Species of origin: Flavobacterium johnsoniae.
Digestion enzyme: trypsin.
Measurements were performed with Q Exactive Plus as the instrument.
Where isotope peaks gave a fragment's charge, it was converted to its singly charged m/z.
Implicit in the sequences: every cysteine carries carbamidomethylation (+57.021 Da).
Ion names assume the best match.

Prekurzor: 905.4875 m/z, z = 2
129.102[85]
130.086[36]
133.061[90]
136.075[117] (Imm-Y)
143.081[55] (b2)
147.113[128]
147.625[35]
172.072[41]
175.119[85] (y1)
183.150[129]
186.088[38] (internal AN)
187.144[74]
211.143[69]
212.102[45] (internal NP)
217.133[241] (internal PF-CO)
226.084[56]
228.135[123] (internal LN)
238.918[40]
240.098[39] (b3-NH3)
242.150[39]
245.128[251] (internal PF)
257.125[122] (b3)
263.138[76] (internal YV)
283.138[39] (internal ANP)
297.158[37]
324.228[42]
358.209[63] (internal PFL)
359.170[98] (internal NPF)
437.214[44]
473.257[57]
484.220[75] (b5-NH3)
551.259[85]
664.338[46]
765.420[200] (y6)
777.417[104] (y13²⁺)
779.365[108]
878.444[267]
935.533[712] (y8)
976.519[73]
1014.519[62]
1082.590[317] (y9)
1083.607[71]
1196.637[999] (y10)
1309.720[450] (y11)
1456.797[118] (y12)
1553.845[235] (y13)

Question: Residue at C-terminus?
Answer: Arginine, symbol R.

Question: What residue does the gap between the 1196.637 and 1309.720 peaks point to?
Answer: The two peaks differ by 113.083; this matches leucine or isoleucine (L/I), residue mass 113.084.

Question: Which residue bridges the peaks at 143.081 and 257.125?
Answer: Subtraction gives 114.044, which matches the residue mass of asparagine (N) (114.043).

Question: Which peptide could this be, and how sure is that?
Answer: AANPFLNFGINTYVIR
How sure: 0.99

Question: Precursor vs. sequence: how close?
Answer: We calculate m/z 905.4860, so the error is +1.7 ppm.

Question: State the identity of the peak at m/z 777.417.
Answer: m/z 777.417 represents y13²⁺, namely the last 13 residues (PFLNFGINTYVIR), charge 2+.

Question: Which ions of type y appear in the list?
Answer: y1, y6, y8, y9, y10, y11, y12 and y13.

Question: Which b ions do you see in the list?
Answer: b2 and b3.